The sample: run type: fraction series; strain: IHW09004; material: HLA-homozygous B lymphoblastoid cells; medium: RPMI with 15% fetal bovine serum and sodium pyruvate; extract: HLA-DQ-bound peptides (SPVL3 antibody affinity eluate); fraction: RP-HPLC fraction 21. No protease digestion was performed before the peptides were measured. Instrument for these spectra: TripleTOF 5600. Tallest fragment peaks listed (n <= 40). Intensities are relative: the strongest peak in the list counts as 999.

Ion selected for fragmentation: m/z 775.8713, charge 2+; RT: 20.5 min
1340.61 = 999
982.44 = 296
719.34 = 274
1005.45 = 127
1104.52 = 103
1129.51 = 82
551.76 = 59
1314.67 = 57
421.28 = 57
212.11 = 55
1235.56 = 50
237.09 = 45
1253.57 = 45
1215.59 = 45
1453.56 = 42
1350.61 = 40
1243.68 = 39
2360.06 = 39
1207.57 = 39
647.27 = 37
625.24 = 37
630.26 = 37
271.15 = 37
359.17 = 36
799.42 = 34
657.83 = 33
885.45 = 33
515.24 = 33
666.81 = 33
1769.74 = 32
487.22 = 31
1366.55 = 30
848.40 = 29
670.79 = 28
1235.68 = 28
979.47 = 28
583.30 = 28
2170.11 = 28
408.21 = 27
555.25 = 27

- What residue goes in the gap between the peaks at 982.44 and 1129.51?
  The interval measures 147.07 and matches phenylalanine (F), residue mass 147.07.

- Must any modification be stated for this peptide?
  No reportable modification.

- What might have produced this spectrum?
  LPPNFPYRDDVMS
Reliability: 99%
Lower-ranked matches: none in contention

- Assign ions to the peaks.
  y2 (237.09), y8 (982.44), y9 (1129.51), y11 (1340.61), y11 2+ (670.79), y12 2+ (719.34), b10 (1215.59), b11 (1314.67), b11 2+ (657.83), PNF internal (359.17)

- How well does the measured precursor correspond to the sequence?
  Calculation gives m/z 775.8690, hence an error of +2.9 ppm.

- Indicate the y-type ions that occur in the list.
  y2, y8, y9, y11 and y12.